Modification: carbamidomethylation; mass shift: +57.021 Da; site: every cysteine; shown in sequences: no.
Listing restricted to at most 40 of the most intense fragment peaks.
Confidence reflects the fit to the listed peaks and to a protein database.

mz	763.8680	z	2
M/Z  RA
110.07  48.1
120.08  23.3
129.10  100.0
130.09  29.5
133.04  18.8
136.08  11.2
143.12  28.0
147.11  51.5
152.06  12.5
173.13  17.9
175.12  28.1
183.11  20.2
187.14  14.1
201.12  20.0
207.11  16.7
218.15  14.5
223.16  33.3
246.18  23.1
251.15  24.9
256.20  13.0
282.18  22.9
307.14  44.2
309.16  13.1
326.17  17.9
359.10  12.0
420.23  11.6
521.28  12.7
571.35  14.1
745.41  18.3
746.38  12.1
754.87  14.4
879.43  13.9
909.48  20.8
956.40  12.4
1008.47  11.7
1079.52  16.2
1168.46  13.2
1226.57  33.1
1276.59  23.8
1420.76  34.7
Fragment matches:
* 147.11 = y1
* 246.18 = y2
* 571.35 = y5
* 909.48 = y8
* 956.40 = b8
* 1168.46 = b10
* 129.10 = y1-H2O
* 130.09 = y1-NH3
* 359.10 = b3-H2O
* 754.87 = parent-H2O²⁺
* 326.17 = internal-PDI
* 110.07 = immonium H
* 133.04 = immonium C(cam)
First choice: ESCQISHNPDIVK (confidence 0.90)
Chemical formula: C63H103N19O23S; Theoretical neutral mass: 1525.7195 Da; From protein: Cordon-bleu protein-like 1 (Cobll1, Q3UMF0); Neutral mass: 1525.721 Da

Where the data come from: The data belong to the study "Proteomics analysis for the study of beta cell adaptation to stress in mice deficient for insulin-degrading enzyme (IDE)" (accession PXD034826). organism=Mus musculus. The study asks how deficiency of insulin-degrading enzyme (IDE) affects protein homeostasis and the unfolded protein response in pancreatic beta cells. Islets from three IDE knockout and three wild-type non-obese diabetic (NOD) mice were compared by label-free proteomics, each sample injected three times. The sample: strain: NOD; material: pancreatic islets. The proteins had been digested by trypsin. The instrument used was timsTOF. Processing: isotope clusters collapsed and converted to charge 1; other peaks left as measured.